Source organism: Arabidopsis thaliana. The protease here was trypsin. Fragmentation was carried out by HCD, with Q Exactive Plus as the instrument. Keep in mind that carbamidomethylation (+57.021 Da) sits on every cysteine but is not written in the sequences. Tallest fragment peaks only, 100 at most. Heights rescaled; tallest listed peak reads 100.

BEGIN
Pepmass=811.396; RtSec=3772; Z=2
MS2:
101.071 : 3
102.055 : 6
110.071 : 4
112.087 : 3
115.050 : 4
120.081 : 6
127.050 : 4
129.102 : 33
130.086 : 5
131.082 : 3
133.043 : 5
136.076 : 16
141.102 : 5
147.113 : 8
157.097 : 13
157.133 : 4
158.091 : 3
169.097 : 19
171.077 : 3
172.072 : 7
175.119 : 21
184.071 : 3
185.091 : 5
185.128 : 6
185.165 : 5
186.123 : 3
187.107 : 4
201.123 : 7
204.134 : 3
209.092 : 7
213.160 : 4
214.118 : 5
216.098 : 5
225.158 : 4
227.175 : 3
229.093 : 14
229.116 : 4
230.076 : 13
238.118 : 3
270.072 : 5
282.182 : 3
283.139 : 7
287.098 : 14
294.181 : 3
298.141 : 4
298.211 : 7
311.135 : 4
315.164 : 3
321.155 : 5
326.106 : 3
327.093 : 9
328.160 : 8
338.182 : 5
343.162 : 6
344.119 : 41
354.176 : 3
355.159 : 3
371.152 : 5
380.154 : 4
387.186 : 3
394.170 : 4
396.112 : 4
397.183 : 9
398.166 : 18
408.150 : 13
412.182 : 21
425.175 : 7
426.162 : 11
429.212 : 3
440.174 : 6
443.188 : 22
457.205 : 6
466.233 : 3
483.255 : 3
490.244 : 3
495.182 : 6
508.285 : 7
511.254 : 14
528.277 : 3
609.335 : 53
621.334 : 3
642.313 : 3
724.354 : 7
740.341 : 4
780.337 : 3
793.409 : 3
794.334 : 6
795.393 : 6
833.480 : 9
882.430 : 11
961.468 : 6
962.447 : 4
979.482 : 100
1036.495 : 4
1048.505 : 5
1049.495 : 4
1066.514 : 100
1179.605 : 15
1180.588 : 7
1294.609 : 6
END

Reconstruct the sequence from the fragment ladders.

The precursor appears at m/z 811.396 with charge 2+; its neutral mass is 1620.777 Da.

The y series goes from the C-terminus, and its starting value is water plus a proton (19.018):
y1 175.119: +156.101 = R
y2 338.182: +163.063 = Y
y4 508.285: +170.103 = a gap consistent with A + V, or G + L/I
y5 609.335: +101.050 = T
y6 724.354: +115.019 = D
y7 795.393: +71.039 = A
y8 882.430: +87.037 = S
y9 979.482: +97.052 = P
y10 1066.514: +87.032 = S
y11 1179.605: +113.091 = L/I
From the last y ion up to MH+: 442.18 = an open gap

Take a proton (1.007) as the start and read the b series from the N-terminus:
b? 157.097: +156.090 = a gap consistent with R, or G + V
b? 214.118: +57.021 = G
b? 328.160: +114.042 = N
b? 443.188: +115.028 = D

These singly charged ions give only part of the sequence: <gap 156.090>GNDLSPSADT<gap 170.103>YR. Any L could be I.

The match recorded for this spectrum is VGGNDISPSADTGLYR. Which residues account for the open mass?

VG accounts for the 156.090 gap (calc. 156.090).
GL accounts for the 170.103 gap (calc. 170.106).
The whole peptide comes to 1620.774 Da, against 1620.777 measured.

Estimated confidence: 0.99
Fragment annotation:
imm R-NH3	112.087
internal GG	115.050
a2	129.102
imm Y	136.076
b2	157.097
y1-NH3	158.091
internal GN	172.072
y1	175.119
internal SP	185.091
a3	186.123
internal IS	201.123
b3	214.118
internal GGN	229.093
internal DI	229.116
internal ND	230.076
internal GND	287.098
b4-NH3	311.135
y2-NH3	321.155
b4	328.160
y2	338.182
internal NDI	343.162
internal GGND	344.119
internal DTGL	387.186
b5-H2O	425.175
b5-NH3	426.162
b5	443.188
y9(2+)	490.244
y4	508.285
y5	609.335
y6	724.354
y7	795.393
y8	882.430
y9-H2O	961.468
y9-NH3	962.447
y9	979.482
y10-H2O	1048.505
y10-NH3	1049.495
y10	1066.514
y11	1179.605